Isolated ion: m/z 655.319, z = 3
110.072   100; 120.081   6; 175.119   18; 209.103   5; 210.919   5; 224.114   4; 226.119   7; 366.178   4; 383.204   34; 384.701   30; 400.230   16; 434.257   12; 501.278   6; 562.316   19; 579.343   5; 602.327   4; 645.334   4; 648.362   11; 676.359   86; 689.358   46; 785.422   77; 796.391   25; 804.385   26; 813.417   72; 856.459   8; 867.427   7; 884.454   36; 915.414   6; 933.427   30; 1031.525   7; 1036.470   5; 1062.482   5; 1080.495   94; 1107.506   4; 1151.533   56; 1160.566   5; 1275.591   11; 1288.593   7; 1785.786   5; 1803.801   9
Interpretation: (+304.21)-EQNHAFEDSTTPQR
Assignment confidence: 0.99
Could also be: none
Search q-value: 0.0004 | Neutral mass: 1962.935 Da | Order not fixed by the main ion series: P12-Q13
Assignments: 110.072: imm. H; 120.081: imm. F; 175.119: y1; 209.103: internal HA; 226.119: internal PQ; 383.204: y3-NH3; 400.230: y3; 434.257: b1; 501.278: y4; 562.316: b2; 602.327: y5; 648.362: a3; 676.359: b3; 689.358: y6; 785.422: a4; 796.391: b4-NH3; 804.385: y7; 813.417: b4; 856.459: a5; 867.427: b5-NH3; 884.454: b5; 915.414: y8-H2O; 933.427: y8; 1031.525: b6; 1062.482: y9-H2O; 1080.495: y9; 1151.533: y10; 1160.566: b7; 1275.591: b8; 1288.593: y11

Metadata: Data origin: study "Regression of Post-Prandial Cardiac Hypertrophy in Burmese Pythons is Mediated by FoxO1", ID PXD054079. Sample organism: Python bivittatus. Conditions of this sample: material: heart ventricle tissue; mixed: pooled feeding timepoints (TMT multiplex). The enzyme used for digestion was trypsin. The mass spectrometer used for acquisition was Q Exactive HF-X. Processing: isotope clusters collapsed and converted to charge 1; other peaks left as measured.